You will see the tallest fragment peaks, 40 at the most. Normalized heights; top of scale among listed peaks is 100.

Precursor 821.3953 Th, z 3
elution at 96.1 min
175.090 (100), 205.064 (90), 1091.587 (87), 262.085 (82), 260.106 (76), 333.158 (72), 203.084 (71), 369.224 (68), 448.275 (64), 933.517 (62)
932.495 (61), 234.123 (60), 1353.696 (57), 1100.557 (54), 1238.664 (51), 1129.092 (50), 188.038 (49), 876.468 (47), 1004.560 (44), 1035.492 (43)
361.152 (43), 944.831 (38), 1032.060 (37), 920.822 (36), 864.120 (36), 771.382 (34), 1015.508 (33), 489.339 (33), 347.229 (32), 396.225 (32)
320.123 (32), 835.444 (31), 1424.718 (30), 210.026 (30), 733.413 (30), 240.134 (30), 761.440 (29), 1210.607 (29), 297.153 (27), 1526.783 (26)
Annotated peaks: 489.339 is y4, 733.413 is y6, 933.517 is y8, 1004.560 is y9, 1091.587 is y10, 1238.664 is y11, 1353.696 is y12, 1424.718 is y13, 205.064 is b2, 262.085 is b3, 361.152 is b4, 297.153 is b4-CH4SO, 396.225 is b5-CH4SO, 333.158 is a4, 320.123 is internal FGD
Candidates, best first:
#1 GM[Oxidation]GVVSAFGDTADFSAISEDTKLK (confidence 90%)
Modified residues: oxidation on M2
Formula: C106H168N26O39S
Monoisotopic mass: 2461.1683 Da
Matched intensity: 40%
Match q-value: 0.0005
Protein match: Alpha-1-antitrypsin homolog (LOC106608112, A0A1S3SAE4)
Residues: 337-360
Precursor neutral mass: 2461.164 Da
Residues whose order the peaks leave open: G1-M2, V5-T11, I17-S18, E19-D20, T21-K24

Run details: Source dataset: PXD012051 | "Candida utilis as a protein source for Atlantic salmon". The sample was taken from Salmo salar. Recorded for this sample: material: blood plasma. Cleavage enzyme: trypsin. MS used: Q Exactive.